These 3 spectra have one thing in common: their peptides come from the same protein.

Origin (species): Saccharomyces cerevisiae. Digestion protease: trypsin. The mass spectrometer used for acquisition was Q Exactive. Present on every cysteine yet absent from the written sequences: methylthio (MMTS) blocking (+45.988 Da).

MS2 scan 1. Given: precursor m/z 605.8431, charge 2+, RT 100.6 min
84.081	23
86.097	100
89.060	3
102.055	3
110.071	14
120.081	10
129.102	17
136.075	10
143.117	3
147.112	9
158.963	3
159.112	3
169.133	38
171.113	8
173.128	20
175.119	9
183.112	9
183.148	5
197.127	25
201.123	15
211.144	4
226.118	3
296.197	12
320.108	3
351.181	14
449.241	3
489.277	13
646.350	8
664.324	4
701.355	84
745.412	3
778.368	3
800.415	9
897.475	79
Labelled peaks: 86.097 is immonium L/I | 701.355 is y6 | 897.475 is y8 | 169.133 is int. PV-CO | 197.127 is int. PV | 173.128 is a2 | 201.123 is b2 | 351.181 is y6^2+ | 489.277 is y4 | 296.197 is b3-H2O | 175.119 is y1 | 800.415 is y7 | 183.112 is b2-H2O | 183.148 is int. LP-CO | 211.144 is int. LP | 449.241 is y8^2+
Top hit: ISLPVPDQVSR
P(correct): 99%

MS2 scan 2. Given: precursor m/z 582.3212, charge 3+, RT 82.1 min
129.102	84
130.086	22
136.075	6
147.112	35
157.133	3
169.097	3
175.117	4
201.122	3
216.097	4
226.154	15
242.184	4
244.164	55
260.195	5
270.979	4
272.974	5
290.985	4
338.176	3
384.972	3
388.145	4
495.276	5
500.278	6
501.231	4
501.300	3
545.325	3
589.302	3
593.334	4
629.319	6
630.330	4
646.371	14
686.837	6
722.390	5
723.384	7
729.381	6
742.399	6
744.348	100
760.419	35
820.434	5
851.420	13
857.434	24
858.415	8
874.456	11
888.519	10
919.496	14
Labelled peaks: 744.348 is b6 | 129.102 is y1-H2O | 147.112 is y1 | 760.419 is y7 | 857.434 is b7 | 130.086 is y1-NH3 | 646.371 is y6 | 888.519 is y8 | 629.319 is b5 | 686.837 is b12^2+ | 500.278 is b4 | 742.399 is y7-H2O | 729.381 is y13-H2O^2+ | 260.195 is y2 | 242.184 is y2-H2O | 216.097 is int. NT | 388.145 is int. NTGD | 545.325 is y5 | 501.300 is y9^2+
Top hit: RLETEDIKNTGDLLK
P(correct): 99%

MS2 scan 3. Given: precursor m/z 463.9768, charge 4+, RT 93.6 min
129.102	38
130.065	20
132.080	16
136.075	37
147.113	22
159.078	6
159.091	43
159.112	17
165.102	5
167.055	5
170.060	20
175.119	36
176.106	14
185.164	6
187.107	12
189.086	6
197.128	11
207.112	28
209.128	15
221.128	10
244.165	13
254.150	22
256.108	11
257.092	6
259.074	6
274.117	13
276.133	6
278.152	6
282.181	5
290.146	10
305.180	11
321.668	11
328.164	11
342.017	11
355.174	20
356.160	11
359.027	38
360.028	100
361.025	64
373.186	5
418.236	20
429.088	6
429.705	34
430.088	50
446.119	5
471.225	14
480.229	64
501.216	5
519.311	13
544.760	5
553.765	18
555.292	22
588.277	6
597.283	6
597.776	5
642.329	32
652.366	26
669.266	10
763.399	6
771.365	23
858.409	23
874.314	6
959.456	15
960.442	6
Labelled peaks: 480.229 is y8^2+ | 159.091 is immonium W | 175.119 is y1 | 429.705 is y7^2+ | 642.329 is y5 | 771.365 is y6 | 858.409 is y7 | 555.292 is y4 | 418.236 is y3 | 355.174 is b3-H2O | 553.765 is y9^2+ | 959.456 is y8 | 471.225 is y8-H2O^2+ | 274.117 is b2 | 256.108 is b2-H2O | 321.668 is y5^2+ | 290.146 is y2 | 597.283 is y10^2+ | 278.152 is y4^2+ | 588.277 is y10-H2O^2+ | 544.760 is y9-H2O^2+ | 373.186 is b3
Top hit: WSVLSSSFTSESHKDR
P(correct): 99%

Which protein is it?
Serine/threonine-protein kinase Haspin homolog ALK1 (ALK1, P43633).

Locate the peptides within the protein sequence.
WSVLSSSFTSESHKDR (118-133), ISLPVPDQVSR (418-428), RLETEDIKNTGDLLK (743-757).

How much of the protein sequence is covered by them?
42 of 760 residues covered (6%).